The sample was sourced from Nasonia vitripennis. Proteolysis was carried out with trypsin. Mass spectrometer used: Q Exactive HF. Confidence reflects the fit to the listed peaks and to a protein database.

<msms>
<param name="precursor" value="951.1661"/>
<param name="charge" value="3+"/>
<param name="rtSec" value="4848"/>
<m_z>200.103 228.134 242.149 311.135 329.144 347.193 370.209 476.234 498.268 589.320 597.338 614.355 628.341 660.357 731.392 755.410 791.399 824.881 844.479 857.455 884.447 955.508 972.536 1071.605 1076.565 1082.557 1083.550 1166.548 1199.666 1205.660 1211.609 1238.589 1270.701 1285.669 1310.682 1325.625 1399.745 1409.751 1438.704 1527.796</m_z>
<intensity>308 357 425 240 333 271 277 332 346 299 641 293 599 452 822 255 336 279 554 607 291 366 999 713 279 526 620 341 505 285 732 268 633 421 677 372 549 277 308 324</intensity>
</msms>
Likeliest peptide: AAVQQVSAEQAQLQEAQVQIAALEAEK
Reliability: secure, 99%
Modifications: none; Calculated mass: 2850.4723 Da; Precursor error: +1.5 ppm; Matched intensity: 66%; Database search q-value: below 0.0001
Ions assigned:
internal QA	200.103
internal VQ	228.134
b(3)	242.149
internal AEQ-H2O	311.135
internal AEQ	329.144
y(3)	347.193
b(4)	370.209
y(4)	476.234
b(5)	498.268
y(5)	589.320
b(6)	597.338
y(6)	660.357
y(7)	731.392
b(8)	755.410
y(8)	844.479
b(9)	884.447
y(9)-NH3	955.508
y(9)	972.536
y(10)	1071.605
b(11)	1083.550
y(11)	1199.666
b(12)	1211.609
y(12)	1270.701
y(13)	1399.745
y(14)	1527.796